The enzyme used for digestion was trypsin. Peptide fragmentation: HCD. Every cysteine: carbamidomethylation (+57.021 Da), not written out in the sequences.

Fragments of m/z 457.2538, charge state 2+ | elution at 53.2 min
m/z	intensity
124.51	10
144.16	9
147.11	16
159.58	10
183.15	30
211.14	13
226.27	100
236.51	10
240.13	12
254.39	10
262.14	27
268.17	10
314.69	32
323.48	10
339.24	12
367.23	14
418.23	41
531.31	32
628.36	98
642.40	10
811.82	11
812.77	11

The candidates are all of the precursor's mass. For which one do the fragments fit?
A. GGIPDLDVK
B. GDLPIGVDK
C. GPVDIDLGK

B
b and y ion matches: 1 for A, 6 for B and 1 for C.

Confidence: 0.99
Fragment ions:
| m/z | ion |
|---|---|
| 147.11 | y1 |
| 183.15 | internal-LP-CO |
| 211.14 | internal-LP |
| 262.14 | y2 |
| 268.17 | internal-PIG |
| 314.69 | y6 2+ |
| 367.23 | internal-PIGV |
| 418.23 | y4 |
| 531.31 | y5 |
| 628.36 | y6 |